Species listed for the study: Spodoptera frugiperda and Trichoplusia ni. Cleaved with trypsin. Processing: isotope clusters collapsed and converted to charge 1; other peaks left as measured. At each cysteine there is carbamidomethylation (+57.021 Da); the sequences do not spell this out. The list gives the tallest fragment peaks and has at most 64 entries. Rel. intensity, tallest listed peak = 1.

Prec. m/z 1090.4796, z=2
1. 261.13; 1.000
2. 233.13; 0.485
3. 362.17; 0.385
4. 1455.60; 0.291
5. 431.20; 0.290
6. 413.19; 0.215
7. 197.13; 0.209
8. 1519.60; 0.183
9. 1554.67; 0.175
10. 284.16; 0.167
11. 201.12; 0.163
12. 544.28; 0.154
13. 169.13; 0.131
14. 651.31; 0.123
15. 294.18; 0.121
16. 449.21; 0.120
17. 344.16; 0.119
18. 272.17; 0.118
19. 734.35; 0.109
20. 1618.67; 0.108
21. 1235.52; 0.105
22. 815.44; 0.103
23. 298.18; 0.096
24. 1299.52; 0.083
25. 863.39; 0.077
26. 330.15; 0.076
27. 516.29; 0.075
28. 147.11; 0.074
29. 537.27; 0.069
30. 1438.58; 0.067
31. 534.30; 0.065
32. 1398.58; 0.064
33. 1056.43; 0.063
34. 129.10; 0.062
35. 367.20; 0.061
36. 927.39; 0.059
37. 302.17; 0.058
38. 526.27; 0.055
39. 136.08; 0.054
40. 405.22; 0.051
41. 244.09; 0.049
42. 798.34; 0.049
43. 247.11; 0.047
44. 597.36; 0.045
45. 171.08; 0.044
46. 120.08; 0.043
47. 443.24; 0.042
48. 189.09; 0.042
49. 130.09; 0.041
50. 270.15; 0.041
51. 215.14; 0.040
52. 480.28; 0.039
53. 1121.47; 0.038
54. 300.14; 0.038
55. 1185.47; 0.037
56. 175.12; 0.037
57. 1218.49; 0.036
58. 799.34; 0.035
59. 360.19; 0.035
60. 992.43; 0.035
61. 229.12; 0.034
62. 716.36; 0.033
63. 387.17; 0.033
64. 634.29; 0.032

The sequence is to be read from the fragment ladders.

The precursor at m/z 1090.4796, charge 2+, has a neutral mass of 2178.945 Da.

The y-ion series, read from the C-terminus, with a start of 19.018 (water plus a proton):
y1 147.11: +128.09 = K
y2 294.18: +147.07 = F
y4 537.27: +243.09 = a gap that fits D + Q, or E + N, or G + W (order open)
y5 651.31: +114.04 = N
y6 798.34: +147.03 = M(+15.99)
y7 927.39: +129.05 = E
y8 1056.43: +129.04 = E
y9 1185.47: +129.04 = E
y10 1299.52: +114.05 = N
y12 1519.60: +220.08 = a gap that fits G + Y (order open)
y13 1618.67: +99.07 = V
From: last y ion; to: whole peptide (MH+); difference: 561.28 = an open gap

The b series goes from the N-terminus, and its starting value is a proton (1.007):
b2 261.13: +260.12 = a gap that fits L/I + M(+15.99), or P + Y (order open)
b3 362.17: +101.04 = T
b4 449.21: +87.04 = S

From b 449.21, y 1618.67 and the neutral mass: 113.08 = L/I

Together the steps give [260.12]TSLV[220.08]NEEEM(+15.99)N[243.09]FK, with each open stretch written as its mass. Read L as L or I.

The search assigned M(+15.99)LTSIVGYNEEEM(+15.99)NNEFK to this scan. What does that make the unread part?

260.12 = M(+15.99)L (calculated 260.119)
220.08 = GY (calculated 220.085)
243.09 = NE (calculated 243.086)
Total: 2178.945 Da calculated, 2178.945 Da from the precursor.

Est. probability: 99%
What each peak is:
147.11  y1
294.18  y2
537.27  y4
651.31  y5
798.34  y6
927.39  y7
1056.43  y8
1185.47  y9
1299.52  y10
1519.60  y12
1618.67  y13
261.13  b2
362.17  b3
449.21  b4
129.10  y1-H2O
130.09  y1-NH3
405.22  y3-H2O
634.29  y5-NH3
734.35  y6-CH4SO
863.39  y7-CH4SO
992.43  y8-CH4SO
1121.47  y9-CH4SO
1235.52  y10-CH4SO
1398.58  y11-CH4SO
1455.60  y12-CH4SO
1554.67  y13-CH4SO
197.13  b2-CH4SO
298.18  b3-CH4SO
344.16  b3-H2O
431.20  b4-H2O
544.28  b5-H2O
597.36  b6-CH4SO
233.13  a2
171.08  internal-TS-H2O
189.09  internal-TS
201.12  internal-SI
215.14  internal-LT
244.09  internal-NE
284.16  internal-LTS-H2O
302.17  internal-LTS
120.08  immonium F
136.08  immonium Y